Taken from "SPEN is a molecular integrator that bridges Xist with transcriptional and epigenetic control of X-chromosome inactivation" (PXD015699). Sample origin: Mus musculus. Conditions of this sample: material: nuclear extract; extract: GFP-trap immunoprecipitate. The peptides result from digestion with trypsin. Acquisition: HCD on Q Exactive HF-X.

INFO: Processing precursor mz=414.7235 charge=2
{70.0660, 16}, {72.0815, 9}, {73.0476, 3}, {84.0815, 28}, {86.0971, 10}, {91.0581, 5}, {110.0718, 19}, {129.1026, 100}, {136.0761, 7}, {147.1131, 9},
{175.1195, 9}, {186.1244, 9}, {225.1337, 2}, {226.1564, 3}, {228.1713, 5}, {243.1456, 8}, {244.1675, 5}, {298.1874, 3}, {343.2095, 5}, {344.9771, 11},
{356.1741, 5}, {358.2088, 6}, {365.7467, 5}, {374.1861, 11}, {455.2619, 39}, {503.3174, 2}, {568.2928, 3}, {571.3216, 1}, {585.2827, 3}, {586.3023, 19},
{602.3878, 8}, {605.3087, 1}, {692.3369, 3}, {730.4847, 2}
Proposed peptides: {"GGKMPGGPK": "almost certain, 99%"}
Modifications: none
Elemental formula: C35H61N11O10S
Matched intensity: 68%
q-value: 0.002
Taxon: Mus musculus
Order taken from the database: G1-K3
Interpreted peaks:
  70.0660 immonium P
  84.0815 immonium K-NH3
  129.1026 y1-H2O+
  147.1131 y1+
  225.1337 b3-H2O+
  226.1564 y2-H2O+
  243.1456 b3+
  244.1675 y2+
  356.1741 b4-H2O+
  358.2088 y4+
  374.1861 b4+
  455.2619 y5+
  585.2827 b7+
  586.3023 y6+